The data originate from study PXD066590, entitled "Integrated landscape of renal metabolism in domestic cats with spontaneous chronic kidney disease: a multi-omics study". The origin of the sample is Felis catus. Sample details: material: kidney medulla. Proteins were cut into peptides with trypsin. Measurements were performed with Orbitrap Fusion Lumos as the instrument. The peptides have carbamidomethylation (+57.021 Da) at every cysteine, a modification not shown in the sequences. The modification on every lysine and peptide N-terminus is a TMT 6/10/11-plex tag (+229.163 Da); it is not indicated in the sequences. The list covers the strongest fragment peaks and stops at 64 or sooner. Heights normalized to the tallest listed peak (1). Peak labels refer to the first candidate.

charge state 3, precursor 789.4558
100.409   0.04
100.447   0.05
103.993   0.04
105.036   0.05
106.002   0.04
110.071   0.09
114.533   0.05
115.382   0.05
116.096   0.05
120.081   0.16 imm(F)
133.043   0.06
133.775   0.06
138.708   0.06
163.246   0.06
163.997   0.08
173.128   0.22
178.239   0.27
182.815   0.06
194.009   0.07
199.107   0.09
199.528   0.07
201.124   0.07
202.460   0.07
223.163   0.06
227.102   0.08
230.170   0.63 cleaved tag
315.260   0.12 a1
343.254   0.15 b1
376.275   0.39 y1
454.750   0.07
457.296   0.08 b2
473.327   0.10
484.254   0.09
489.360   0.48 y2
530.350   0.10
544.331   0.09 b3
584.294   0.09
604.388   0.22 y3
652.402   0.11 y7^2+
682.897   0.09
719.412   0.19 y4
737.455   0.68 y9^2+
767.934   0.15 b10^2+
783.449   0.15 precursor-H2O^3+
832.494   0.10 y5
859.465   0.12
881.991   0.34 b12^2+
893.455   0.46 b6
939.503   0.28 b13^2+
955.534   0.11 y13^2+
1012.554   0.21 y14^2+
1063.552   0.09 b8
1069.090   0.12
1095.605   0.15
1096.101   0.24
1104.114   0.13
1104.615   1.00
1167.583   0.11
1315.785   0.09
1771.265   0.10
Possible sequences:
#1 LNSFSDGLKNIDDLK, high
Chemical formula: C97[13C]12H179N22[15N]3O32; Precursor error: -0.2 ppm; Matched intensity: 54%; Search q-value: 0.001; Observed mass: 2365.346 Da; Termini: one end was not made by the enzyme; Residues the ladder does not order: F4-D6, G7-L8, K9-N10